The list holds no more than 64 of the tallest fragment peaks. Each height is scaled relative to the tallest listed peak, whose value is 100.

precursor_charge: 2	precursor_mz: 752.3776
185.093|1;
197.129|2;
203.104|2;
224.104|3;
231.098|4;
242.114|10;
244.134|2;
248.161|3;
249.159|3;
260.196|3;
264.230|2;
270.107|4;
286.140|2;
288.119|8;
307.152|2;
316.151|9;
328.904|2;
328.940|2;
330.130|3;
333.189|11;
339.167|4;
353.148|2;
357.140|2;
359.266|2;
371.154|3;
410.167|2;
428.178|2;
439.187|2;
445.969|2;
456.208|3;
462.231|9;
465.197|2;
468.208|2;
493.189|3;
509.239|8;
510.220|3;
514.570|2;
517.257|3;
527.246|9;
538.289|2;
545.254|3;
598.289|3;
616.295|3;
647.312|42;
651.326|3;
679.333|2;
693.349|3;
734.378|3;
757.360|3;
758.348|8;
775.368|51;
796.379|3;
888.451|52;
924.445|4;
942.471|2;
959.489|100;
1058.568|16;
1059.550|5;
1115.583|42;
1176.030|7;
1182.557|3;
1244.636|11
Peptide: ASTEGVAIQGQQ(+0.98)GTR
Estimated probability: 95%
Alternatives: none close
Precursor error: +5.4 ppm; Matched intensity: 77%; Protein: Nuclear pore complex protein Nup205 (NUP205, Q92621); Position in protein: 70-84; Observed mass: 1502.741 Da; Order taken from the database: A1-T3, G10-Q11, G13-R15
Assignments: y3 at 333.189 | y4 at 462.231 | y6 at 647.312 | y7 at 775.368 | y8 at 888.451 | y9 at 959.489 | y10 at 1058.568 | y11 at 1115.583 | y12 at 1244.636 | b6 at 545.254 | b7 at 616.295 | y7-H2O at 757.360 | y7-NH3 at 758.348 | y9-NH3 at 942.471 | b3-H2O at 242.114 | b4-H2O at 371.154 | b5-H2O at 428.178 | b6-H2O at 527.246 | b7-H2O at 598.289 | TE-CO internal at 203.104 | TE internal at 231.098 | TEG-H2O internal at 270.107 | EGV internal at 286.140 | TEG internal at 288.119

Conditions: The sample was prepared from Homo sapiens. Experimental condition: run type: fraction series; material: cell lysate tryptic digest; method: 2D SCX-RP UHPLC-MS/MS, long gradients; fraction: SCX 10 mM salt step. Enzyme: trypsin. Fragmented using HCD.